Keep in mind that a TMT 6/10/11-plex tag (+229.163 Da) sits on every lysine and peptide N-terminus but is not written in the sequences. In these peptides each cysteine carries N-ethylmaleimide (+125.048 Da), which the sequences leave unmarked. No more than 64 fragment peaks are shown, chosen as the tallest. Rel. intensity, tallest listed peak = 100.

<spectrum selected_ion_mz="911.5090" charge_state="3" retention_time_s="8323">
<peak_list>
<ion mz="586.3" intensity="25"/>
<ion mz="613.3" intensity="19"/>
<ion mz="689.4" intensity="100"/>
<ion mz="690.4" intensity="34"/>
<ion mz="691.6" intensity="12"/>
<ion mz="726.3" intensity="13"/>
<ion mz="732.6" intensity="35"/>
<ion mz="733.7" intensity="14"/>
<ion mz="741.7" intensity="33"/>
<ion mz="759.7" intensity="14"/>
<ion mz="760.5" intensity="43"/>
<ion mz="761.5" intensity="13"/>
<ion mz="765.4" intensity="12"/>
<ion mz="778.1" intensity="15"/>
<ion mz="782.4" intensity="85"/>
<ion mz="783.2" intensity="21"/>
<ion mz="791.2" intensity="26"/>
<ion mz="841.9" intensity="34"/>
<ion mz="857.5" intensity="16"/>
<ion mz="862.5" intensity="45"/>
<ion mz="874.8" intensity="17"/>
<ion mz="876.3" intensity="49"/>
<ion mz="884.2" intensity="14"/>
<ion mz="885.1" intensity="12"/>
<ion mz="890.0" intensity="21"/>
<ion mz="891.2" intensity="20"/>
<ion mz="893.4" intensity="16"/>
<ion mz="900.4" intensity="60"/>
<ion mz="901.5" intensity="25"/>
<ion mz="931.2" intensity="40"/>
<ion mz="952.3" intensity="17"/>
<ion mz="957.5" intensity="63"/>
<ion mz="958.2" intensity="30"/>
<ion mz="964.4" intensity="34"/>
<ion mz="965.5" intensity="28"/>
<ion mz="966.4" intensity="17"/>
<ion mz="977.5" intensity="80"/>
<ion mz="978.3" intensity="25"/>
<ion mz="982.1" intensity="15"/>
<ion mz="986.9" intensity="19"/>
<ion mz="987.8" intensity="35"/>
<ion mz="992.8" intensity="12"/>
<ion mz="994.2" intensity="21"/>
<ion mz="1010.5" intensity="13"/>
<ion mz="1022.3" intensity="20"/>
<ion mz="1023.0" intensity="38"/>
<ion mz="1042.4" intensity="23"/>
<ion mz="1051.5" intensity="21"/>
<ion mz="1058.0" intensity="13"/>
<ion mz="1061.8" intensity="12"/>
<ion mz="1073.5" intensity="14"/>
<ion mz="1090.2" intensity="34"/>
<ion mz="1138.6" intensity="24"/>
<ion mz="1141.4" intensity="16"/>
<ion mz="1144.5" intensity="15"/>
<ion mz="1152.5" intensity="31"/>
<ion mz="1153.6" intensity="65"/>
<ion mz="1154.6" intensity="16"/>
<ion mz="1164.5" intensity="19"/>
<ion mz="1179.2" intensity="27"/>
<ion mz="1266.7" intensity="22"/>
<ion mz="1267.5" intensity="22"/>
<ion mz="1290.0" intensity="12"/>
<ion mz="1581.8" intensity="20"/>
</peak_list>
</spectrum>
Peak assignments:
689.4: y4
690.4: y4 M+1
732.6: b12-H2O++
741.7: b12++
760.5: y5
761.5: y5 M+1
791.2: b13++
841.9: b14++
900.4: b6
901.5: b6 M+1
964.4: y7
986.9: b17++
1023.0: b18++
1051.5: y8
1152.5: y9
1153.6: b9
1154.6: b9 M+1
1179.2: b21++
1266.7: b10
1267.5: b10 M+1
Matches:
1. MVLVDLPGVINTVTSGM(+15.99)APDTK [fairly high]
PTMs: oxidation on M17
Elemental formula: C114[13C]8H208N26[15N]2O37S2
Calculated mass: 2731.4906 Da
Explained intensity: 40%
Backbone bonds with an ion: 10 of 21
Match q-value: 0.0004

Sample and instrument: The sample was prepared from Mus musculus. Protease used: trypsin. Spectra were recorded on LTQ Orbitrap Velos using CID fragmentation. Fragments were measured at unit resolution, so match them within 0.5 m/z.